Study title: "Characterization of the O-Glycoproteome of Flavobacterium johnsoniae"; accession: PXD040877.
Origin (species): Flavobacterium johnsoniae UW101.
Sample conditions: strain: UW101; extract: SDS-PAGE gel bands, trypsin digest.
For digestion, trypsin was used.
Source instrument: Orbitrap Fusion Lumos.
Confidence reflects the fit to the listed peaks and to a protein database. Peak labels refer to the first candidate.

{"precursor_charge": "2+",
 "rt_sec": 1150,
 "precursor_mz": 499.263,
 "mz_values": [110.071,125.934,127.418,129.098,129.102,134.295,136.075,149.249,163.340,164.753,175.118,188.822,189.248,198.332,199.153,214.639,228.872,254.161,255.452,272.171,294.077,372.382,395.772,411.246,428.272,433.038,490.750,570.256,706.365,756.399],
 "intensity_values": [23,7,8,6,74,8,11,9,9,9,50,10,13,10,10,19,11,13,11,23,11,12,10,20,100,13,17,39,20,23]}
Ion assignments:
136.075  imm. Y
175.118  y(1)
254.161  internal PR
411.246  y(3)-NH3
428.272  y(3)
490.750  p-NH3^2+
570.256  b(4)
706.365  y(5)
Best candidate: KYYDPRR
Confidence: high, 90%
Other contenders: none close
Chemical formula: C45H68N14O12 | Theoretical neutral mass: 996.5141 Da | Bond coverage: 3 of 6 | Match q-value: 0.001 | Order not shown by the fragments: K1-Y2, Y3-D4, P5-R6